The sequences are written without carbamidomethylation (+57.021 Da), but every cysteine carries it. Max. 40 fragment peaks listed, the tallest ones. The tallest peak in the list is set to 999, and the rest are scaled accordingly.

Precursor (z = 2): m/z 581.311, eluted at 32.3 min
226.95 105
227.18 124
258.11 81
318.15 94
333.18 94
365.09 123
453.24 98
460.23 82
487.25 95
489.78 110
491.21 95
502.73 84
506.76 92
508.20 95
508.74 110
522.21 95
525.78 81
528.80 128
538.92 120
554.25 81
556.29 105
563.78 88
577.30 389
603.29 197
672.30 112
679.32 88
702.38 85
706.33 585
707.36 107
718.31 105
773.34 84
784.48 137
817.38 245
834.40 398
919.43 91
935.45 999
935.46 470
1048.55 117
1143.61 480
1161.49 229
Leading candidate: LITQEMLDAK (confidence 99%)
Mods: none; Formula: C50H88N12O17S; Calculated monoisotopic mass: 1160.6111 Da; Explained intensity: 40%; Bond coverage: 6 of 9; Source protein: 4-hydroxy-2-oxoglutarate aldolase/2-dehydro-3-deoxyphosphogluconate aldolase (CCNA_01562, A0A0H3C6Y5); Location: 192-201; Species: Caulobacter vibrioides
Fragment ions:
333.18 y3
577.30 y5
706.33 y6
817.38 y7-NH3
834.40 y7
935.45 y8
1048.55 y9

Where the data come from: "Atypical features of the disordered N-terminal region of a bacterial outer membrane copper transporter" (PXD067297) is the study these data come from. organism=Caulobacter vibrioides NA1000. Sample conditions: strain: NA1000; medium: PYE. Digested with trypsin. What were the spectra measured on? timsTOF Pro.